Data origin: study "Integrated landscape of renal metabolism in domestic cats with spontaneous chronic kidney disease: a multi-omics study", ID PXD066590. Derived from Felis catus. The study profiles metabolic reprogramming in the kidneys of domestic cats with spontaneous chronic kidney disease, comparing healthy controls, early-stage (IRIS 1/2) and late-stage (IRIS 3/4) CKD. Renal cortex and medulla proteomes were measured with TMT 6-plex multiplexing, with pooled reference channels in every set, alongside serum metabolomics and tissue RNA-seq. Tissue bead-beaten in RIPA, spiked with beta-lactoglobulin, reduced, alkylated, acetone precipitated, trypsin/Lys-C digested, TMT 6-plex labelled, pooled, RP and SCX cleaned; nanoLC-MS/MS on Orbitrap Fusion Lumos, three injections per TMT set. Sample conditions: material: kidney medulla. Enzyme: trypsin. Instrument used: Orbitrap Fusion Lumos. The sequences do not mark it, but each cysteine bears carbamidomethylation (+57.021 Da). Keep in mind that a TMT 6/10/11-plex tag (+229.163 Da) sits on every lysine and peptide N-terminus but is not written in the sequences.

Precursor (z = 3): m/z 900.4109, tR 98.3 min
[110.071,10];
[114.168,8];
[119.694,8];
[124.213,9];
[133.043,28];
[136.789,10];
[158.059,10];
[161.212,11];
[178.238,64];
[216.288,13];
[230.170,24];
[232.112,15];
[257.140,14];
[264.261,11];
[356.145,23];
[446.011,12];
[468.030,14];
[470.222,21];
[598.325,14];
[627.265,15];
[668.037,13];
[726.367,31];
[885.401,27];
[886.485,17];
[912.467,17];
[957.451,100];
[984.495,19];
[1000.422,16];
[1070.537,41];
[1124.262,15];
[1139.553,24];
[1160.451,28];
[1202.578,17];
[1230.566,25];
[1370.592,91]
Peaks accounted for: 957.451 [b7], 1370.592 [y11], 1070.537 [b8], 726.367 [b4], 133.043 [immonium C(cam)], 1160.451 [y9], 885.401 [y7], 1230.566 [b9], 230.170 [cleaved tag], 1202.578 [a9], 1000.422 [y8], 110.071 [immonium H]
Putative peptide: GFYESSGICVPLCDQECVHGR
Reliability: good, 90%
Other contenders: none
Modifications: only the fixed ones
Monoisotopic mass: 2698.2141 Da
Precursor mass error: -1.2 ppm
Bonds covered: 8 of 20
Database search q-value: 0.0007
Source protein: Platelet endothelial aggregation receptor 1 (PEAR1, A0ABI7YGX0)
Position in protein: 93-113
Organism: Felis catus
Observed mass: 2698.211 Da
Order taken from the database: G1-E4, S5-G7, P11-L12, Q15-R21